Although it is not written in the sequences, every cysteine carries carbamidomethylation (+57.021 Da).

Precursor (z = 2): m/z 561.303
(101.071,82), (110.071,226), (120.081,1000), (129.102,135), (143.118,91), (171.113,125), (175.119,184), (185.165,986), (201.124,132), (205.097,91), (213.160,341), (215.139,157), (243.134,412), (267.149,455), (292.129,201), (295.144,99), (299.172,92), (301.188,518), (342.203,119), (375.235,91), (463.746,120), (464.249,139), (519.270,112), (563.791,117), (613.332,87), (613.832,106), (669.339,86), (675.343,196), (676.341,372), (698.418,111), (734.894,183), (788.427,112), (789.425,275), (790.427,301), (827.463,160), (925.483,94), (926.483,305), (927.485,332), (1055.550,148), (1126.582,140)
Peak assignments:
imm F: 120.081
y(1)-H2O: 129.102
a(2): 267.149
b(2): 295.144
int(ALN): 299.172
y(3): 301.188
y(7): 698.418
y(8): 827.463
Ranked matches:
* FFEALNVPGK: probable
Modified residues: none; Elemental formula: C54H80N12O14; Calculated mass: 1120.5917 Da; Matched intensity: 28%; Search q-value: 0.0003; Species: Saccharomyces cerevisiae; Measured neutral mass: 1120.591 Da

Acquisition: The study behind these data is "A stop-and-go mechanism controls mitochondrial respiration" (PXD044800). Source organism: Saccharomyces cerevisiae. Experimental condition: material: mitochondria. Proteins were digested with trypsin. Recorded on Orbitrap Exploris 480.